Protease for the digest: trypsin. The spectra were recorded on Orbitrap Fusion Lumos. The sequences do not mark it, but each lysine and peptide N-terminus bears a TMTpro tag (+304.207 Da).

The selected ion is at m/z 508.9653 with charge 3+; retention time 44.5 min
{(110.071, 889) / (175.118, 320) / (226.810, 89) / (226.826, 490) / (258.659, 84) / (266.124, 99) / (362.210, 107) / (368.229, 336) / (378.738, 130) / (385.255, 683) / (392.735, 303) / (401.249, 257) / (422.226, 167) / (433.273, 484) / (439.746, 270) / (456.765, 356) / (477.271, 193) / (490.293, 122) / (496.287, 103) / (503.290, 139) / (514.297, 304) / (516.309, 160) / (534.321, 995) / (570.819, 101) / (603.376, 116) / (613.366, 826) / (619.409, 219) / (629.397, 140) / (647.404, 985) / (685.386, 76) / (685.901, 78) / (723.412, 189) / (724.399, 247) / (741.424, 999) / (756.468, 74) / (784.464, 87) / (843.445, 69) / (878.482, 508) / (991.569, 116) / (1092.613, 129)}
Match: QTLHQVEPLR
Certainty: 0.99
Not ruled out: none close
Mods: only the fixed ones; Formula: C61[13C]7H114N18[15N]2O19; Monoisotopic mass: 1523.8745 Da; Precursor error: -0.3 ppm; Bond coverage: 8 of 9; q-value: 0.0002; Residues whose order the peaks leave open: P8-L9
Fragment ions: 175.12 (y1 +R); 385.26 (y3 +PL); 514.30 (y4 +E); 613.37 (y5 +V); 741.42 (y6 +Q); 878.48 (y7 +H); 439.75 (y7(2+)); 991.57 (y8 +L); 496.29 (y8(2+)); 1092.61 (y9 +T); 433.27 (b1 +Q); 534.32 (b2 +T); 647.40 (b3 +L); 784.46 (b4 +H); 392.74 (b4(2+)); 456.77 (b5(2+) +Q); 570.82 (b7(2+) +VE); 368.23 (y3-NH3); 723.41 (y6-H2O); 724.40 (y6-NH3); 362.21 (y6-H2O(2+)); 516.31 (b2-H2O); 629.40 (b3-H2O); 619.41 (a3); 756.47 (a4); 503.29 (precursor-NH3(3+)); 266.12 (HQ internal); 110.07 (Imm-H)